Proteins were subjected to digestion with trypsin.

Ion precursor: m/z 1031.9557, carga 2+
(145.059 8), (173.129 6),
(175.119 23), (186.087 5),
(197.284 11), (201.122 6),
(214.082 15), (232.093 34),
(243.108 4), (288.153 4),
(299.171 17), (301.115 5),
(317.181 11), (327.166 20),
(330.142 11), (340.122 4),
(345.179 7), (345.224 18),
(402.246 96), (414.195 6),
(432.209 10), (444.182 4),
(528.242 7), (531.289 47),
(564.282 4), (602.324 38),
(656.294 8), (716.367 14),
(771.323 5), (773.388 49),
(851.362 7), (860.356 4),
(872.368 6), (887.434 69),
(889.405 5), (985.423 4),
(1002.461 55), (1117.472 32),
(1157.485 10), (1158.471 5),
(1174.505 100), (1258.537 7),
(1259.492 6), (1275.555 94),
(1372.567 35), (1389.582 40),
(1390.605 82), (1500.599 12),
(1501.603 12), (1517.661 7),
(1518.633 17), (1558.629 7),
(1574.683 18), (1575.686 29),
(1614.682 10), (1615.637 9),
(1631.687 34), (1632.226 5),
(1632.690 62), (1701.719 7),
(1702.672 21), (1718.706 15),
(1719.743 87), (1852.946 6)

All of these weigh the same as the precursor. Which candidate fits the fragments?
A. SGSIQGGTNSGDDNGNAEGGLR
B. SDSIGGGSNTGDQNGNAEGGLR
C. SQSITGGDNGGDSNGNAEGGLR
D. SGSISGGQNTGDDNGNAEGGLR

Best fit: D
Matched b and y ions stand at 16 for A, 9 for B, 9 for C and 22 for D.

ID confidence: 99%
Ion assignments: y1 175.12, y3 345.22, y4 402.25, y5 531.29, y6 602.32, y7 716.37, y8 773.39, y9 887.43, y10 1002.46, y11 1117.47, y12 1174.51, y13 1275.56, y14 1389.58, y15 1517.66, y16 1574.68, y17 1631.69, b2 145.06, b3 232.09, b4 345.18, b5 432.21, b10 889.41, b19 1718.71, y10-NH3 985.42, y12-NH3 1157.49, y13-NH3 1258.54, y14-NH3 1372.57, y17-NH3 1614.68, y18-NH3 1701.72, y18-NH3^2+ 851.36, b3-H2O 214.08, b4-H2O 327.17, b5-H2O 414.20, b7-H2O 528.24, b8-H2O 656.29, b9-NH3 771.32, b10-NH3 872.37, b13-H2O 1158.47, a4 317.18, internal-SI-CO 173.13, internal-GQ 186.09, internal-SI 201.12, internal-QN 243.11, internal-SIS 288.15, internal-SGGQ 330.14, y16 iso1 1575.69, y17 iso1 1632.69